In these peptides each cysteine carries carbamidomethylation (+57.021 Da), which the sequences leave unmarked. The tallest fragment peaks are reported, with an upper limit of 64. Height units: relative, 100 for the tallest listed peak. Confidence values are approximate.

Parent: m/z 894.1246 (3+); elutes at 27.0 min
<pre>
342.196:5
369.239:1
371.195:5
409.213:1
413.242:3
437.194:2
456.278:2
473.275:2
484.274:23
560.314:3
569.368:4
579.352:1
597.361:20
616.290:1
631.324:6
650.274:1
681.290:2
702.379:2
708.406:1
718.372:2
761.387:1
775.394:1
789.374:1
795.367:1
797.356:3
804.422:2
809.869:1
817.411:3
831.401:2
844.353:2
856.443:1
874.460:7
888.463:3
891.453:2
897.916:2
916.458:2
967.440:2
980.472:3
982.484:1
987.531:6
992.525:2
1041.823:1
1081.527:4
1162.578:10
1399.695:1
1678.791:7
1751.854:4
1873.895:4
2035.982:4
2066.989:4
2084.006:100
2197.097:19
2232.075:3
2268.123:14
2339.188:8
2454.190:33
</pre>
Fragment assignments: y(6)+ at 650.274; y(7)+ +F at 797.356; y(9)+ +GL at 967.440; y(15)++ at 809.869; y(18)+ +GVV at 1873.895; y(20)+ +PL at 2084.006; y(21)+ +I at 2197.097; y(22)+ +A at 2268.123; y(23)+ +A at 2339.188; y(24)+ +D at 2454.190; b(3)+ +LLD at 342.196; b(4)+ +A at 413.242; b(5)+ +A at 484.274; b(6)+ +I at 597.361; y(20)-NH3+ at 2066.989; b(6)-H2O+ at 579.352; a(6)+ at 569.368; parent-NH3+++ at 888.463; int(LDAA) at 371.195
Leading candidate: LLDAAIPLGVVHGDLNDGLFSASDDR
Assignment confidence: 90%
Mods: none
Theoretical neutral mass: 2679.3504 Da
Backbone bonds with an ion: 10 of 25
Measured neutral mass: 2679.352 Da
Order not fixed by the main ion series: P7-L8, G9-V11, H12-D17, G18-L19, S21-R26

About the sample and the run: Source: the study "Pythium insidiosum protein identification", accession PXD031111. Species: Pythium sp. PV So7. Cell-free culture filtrate from Sabouraud dextrose broth cultures (7 days), concentrated, separated by SDS-PAGE, gel lanes cut and in-gel trypsin digested; nano-LC C18 (45 min gradient), micrOTOF-Q II data-dependent MS/MS; Mascot search against the Pi-S genome. The sample: strain: Pi-S; material: cell-free culture filtrate; medium: Sabouraud dextrose broth; time: 7 days; treatment: 25 °C (ambient temperature). The peptides result from digestion with trypsin. The instrument used was Bruker Daltonics micrOTOF series.